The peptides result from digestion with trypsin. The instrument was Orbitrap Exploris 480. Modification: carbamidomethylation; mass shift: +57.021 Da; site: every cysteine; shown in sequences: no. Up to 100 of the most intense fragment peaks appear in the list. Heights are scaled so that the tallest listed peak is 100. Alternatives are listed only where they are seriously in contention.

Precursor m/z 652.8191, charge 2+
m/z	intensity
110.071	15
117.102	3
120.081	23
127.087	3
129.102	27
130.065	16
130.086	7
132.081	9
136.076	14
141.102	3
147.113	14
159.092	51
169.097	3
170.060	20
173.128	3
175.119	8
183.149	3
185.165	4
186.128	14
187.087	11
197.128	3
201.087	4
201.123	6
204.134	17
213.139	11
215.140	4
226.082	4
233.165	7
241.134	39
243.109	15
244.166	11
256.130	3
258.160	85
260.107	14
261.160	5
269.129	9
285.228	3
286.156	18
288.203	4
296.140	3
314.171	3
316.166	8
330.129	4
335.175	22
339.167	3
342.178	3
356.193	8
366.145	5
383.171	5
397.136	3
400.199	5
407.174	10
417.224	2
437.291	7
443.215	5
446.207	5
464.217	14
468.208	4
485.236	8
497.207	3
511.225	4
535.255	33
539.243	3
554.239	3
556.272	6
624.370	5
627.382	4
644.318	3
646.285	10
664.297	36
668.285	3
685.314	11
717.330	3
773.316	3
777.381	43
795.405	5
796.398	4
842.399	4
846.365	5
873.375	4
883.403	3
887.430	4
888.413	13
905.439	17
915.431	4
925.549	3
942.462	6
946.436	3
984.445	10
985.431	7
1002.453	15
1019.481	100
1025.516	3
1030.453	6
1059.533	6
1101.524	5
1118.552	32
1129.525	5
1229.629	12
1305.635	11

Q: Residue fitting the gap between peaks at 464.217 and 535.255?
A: Gap of 71.038 observed, consistent with residue mass 71.037 for alanine (A).

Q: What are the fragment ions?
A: 147.11 -> y1; 204.13 -> y2; 335.18 -> y3; 464.22 -> y4; 535.26 -> y5; 664.30 -> y6; 777.38 -> y7; 905.44 -> y8; 1019.48 -> y9; 1118.55 -> y10; 286.16 -> b2; 400.20 -> b3; 129.10 -> y1-18; 130.09 -> y1-17; 446.21 -> y4-18; 646.29 -> y6-18; 887.43 -> y8-18; 888.41 -> y8-17; 1002.45 -> y9-17; 383.17 -> b3-17; 511.23 -> b4-17; 258.16 -> a2; 201.09 -> int(EA); 243.11 -> int(NQ); 314.17 -> int(LEA); 330.13 -> int(EAE); 342.18 -> int(VNQ); 356.19 -> int(NQL); 443.22 -> int(LEAE); 485.24 -> int(NQLE); 159.09 -> imm(W)

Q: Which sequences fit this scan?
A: WVNQLEAEMGK
Conf.: 0.99
Runners-up: none

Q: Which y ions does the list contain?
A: y1, y2, y3, y4, y5, y6, y7, y8, y9 and y10.

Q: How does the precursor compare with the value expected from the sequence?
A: Calculated m/z 652.8188 implies an error of +0.4 ppm.

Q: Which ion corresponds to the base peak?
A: Peak m/z 1019.481 -> y9: the last 9 residues (NQLEAEMGK), charge 1+.

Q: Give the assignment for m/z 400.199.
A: m/z 400.199 is b3: the first 3 residues (WVN), charge 1+.